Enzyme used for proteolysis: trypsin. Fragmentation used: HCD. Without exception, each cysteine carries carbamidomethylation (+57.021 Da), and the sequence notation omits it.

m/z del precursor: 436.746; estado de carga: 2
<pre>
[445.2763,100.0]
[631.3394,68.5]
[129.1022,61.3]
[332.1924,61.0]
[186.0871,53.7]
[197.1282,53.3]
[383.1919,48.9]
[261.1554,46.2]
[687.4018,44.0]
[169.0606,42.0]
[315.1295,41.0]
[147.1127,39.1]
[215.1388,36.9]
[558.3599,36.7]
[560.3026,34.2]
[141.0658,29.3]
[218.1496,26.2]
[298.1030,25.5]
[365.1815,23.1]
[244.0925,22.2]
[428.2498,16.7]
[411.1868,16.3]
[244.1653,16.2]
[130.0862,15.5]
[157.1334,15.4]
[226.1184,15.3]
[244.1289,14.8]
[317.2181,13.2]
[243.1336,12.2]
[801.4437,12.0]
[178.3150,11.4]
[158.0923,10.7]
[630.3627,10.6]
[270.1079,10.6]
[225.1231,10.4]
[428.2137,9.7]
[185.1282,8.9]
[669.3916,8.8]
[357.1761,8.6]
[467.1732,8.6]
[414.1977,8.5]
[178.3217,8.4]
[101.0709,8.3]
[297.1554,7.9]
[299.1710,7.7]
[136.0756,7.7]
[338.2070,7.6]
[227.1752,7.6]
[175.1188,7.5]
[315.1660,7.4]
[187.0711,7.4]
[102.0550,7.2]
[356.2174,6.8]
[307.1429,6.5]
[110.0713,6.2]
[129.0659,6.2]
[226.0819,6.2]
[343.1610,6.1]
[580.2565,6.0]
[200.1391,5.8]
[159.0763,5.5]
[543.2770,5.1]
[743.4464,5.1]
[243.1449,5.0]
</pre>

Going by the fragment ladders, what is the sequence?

For the precursor at m/z 436.746 in charge state 2+, the neutral mass is 871.477 Da.

y ions: C-terminus first, starting mass water plus a proton (19.018):
y1 147.1127: +128.0949 = K
y2 261.1554: +114.0427 = N
y3 332.1924: +71.0370 = A
y4 445.2763: +113.0839 = L/I
y5 558.3599: +113.0836 = L/I
y6 687.4018: +129.0419 = E
y7 801.4437: +114.0419 = N
MH+ exceeds the last y ion by 71.04, corresponding to A

b ladder (N-terminus first), start = proton (1.007):
b2 186.0871: +185.0798 = maybe A + N, or G + Q; order not shown
b3 315.1295: +129.0424 = E
b4 428.2137: +113.0842 = L/I

The matching sequence is ANELLANK, which has a calculated mass of 871.476 Da. These steps cannot tell L from I.

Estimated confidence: confident, 99%
Fragment matches: 102.0550 [imm(E)]; 129.1022 [y1-H2O]; 130.0862 [y1-NH3]; 147.1127 [y1]; 157.1334 [int. LA-CO]; 158.0923 [a2]; 169.0606 [b2-NH3]; 185.1282 [int. LA]; 186.0871 [b2]; 215.1388 [int. EL-CO]; 225.1231 [int. EL-H2O]; 226.0819 [int. NE-H2O]; 227.1752 [int. LL]; 243.1336 [int. EL]; 243.1449 [y2-H2O]; 244.0925 [int. NE]; 244.1289 [y2-NH3]; 261.1554 [y2]; 298.1030 [b3-NH3]; 299.1710 [int. LAN]; 315.1295 [b3]; 315.1660 [y3-NH3]; 332.1924 [y3]; 338.2070 [int. ELL-H2O]; 356.2174 [int. ELL]; 357.1761 [int. NEL]; 411.1868 [b4-NH3]; 428.2137 [b4]; 428.2498 [y4-NH3]; 445.2763 [y4]; 558.3599 [y5]; 669.3916 [y6-H2O]; 687.4018 [y6]; 801.4437 [y7]